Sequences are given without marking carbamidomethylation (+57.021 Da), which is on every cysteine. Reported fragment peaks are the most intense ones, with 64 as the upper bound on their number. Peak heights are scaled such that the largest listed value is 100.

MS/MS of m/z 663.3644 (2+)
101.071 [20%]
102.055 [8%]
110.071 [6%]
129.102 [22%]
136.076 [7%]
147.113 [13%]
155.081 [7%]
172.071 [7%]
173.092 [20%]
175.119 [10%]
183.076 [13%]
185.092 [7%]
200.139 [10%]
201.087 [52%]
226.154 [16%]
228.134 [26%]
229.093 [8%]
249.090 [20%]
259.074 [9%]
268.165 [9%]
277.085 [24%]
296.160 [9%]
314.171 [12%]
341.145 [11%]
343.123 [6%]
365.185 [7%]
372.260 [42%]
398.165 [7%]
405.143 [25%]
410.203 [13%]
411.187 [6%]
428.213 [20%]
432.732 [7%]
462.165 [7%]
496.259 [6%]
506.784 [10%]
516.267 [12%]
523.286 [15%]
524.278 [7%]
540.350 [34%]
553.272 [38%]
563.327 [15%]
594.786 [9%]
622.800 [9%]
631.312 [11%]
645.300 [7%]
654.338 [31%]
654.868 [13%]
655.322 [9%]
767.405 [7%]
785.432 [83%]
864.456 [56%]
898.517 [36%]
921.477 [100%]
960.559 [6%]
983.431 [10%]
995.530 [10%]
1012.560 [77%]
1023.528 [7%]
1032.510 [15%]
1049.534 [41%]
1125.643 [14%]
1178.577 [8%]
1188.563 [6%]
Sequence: EAINIMNPAPKK
Estimated confidence: 99%
Other contenders: none
Calculated monoisotopic mass: 1324.7173 Da; Matched intensity: 48%; Backbone bonds with an ion: 7 of 11; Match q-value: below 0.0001; Observed mass: 1324.714 Da
Ions assigned:
101.071 [20%] (none)
102.055 [8%] (a1)
110.071 [6%] (none)
129.102 [22%] (y1-H2O)
136.076 [7%] (none)
147.113 [13%] (y1)
155.081 [7%] (none)
172.071 [7%] (none)
173.092 [20%] (a2)
175.119 [10%] (none)
183.076 [13%] (b2-H2O)
185.092 [7%] (none)
200.139 [10%] (int(IN-CO))
201.087 [52%] (b2)
226.154 [16%] (int(PK))
228.134 [26%] (int(IN))
229.093 [8%] (none)
249.090 [20%] (none)
259.074 [9%] (none)
268.165 [9%] (none)
277.085 [24%] (none)
296.160 [9%] (b3-H2O)
314.171 [12%] (b3)
341.145 [11%] (none)
343.123 [6%] (none)
365.185 [7%] (none)
372.260 [42%] (y3)
398.165 [7%] (none)
405.143 [25%] (none)
410.203 [13%] (b4-H2O)
411.187 [6%] (b4-NH3)
428.213 [20%] (b4)
432.732 [7%] (none)
462.165 [7%] (none)
496.259 [6%] (none)
506.784 [10%] (y9^2)
516.267 [12%] (none)
523.286 [15%] (b5-H2O)
524.278 [7%] (none)
540.350 [34%] (y5)
553.272 [38%] (none)
563.327 [15%] (y10^2)
594.786 [9%] (none)
622.800 [9%] (none)
631.312 [11%] (none)
645.300 [7%] (none)
654.338 [31%] (none)
654.868 [13%] (none)
655.322 [9%] (none)
767.405 [7%] (none)
785.432 [83%] (y7)
864.456 [56%] (none)
898.517 [36%] (y8)
921.477 [100%] (none)
960.559 [6%] (none)
983.431 [10%] (none)
995.530 [10%] (y9-NH3)
1012.560 [77%] (y9)
1023.528 [7%] (none)
1032.510 [15%] (none)
1049.534 [41%] (none)
1125.643 [14%] (y10)
1178.577 [8%] (none)
1188.563 [6%] (none)
Likely co-fragmented peptide: M(ox)EQGPLTGSYAR, 2+, precursor 663.31. Ions: 175.119 is y1, 277.085 is b2, 405.143 is b3, 462.165 is b4, 553.272 is y5, 767.405 is y7, 864.456 is y8, 921.477 is y9, 1049.534 is y10, 1178.577 is y11

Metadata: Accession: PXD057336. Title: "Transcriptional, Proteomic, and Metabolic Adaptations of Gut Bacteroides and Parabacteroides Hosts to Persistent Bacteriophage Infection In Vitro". Digestion of the proteins employed trypsin. Measured on Orbitrap Exploris 480 (HCD).